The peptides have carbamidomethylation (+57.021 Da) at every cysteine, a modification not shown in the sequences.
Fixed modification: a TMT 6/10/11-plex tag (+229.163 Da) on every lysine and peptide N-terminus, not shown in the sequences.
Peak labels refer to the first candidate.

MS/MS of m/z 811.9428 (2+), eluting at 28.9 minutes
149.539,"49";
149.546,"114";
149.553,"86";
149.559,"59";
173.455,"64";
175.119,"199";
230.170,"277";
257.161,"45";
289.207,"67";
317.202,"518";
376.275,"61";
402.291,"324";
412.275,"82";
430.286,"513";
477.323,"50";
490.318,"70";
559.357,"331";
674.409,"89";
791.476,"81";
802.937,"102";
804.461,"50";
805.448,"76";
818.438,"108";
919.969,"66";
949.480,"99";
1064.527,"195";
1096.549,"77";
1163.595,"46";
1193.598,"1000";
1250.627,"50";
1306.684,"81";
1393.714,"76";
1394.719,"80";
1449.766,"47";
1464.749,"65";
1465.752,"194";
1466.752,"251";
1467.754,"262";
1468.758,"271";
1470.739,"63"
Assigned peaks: y1 = 175.119, y5 = 559.357, y8 = 818.438, y9 = 949.480, y10 = 1096.549, y11 = 1193.598, y12 = 1306.684, b1 = 317.202, b2 = 430.286, b4 = 674.409, b5 = 805.448, b8 = 1064.527, b9 = 1163.595, b10 = 1250.627, y2-NH3 = 257.161, b2-H2O = 412.275, a1 = 289.207, a2 = 402.291, parent-H2O(2+) = 802.937, cleaved tag = 230.170
Best candidate: SIPFMGSDVSVVR
How sure: very high, 99%
Modifications: only the fixed ones; Formula: C69[13C]4H120N17[15N]O21S; Mass error: +0.6 ppm; Matched intensity: 67%; Bonds covered: 9 of 12; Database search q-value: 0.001; Peptide ends: one end was not made by the enzyme; Order taken from the database: G6-D8

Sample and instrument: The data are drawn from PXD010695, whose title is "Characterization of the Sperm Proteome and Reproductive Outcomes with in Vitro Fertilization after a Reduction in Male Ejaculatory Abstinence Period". Organism(s): Homo sapiens. Experimental condition: material: sperm from semen; clinical group: normal. Proteins were proteolysed with trypsin. The mass spectrometer used was Orbitrap Fusion, with HCD as the fragmentation method.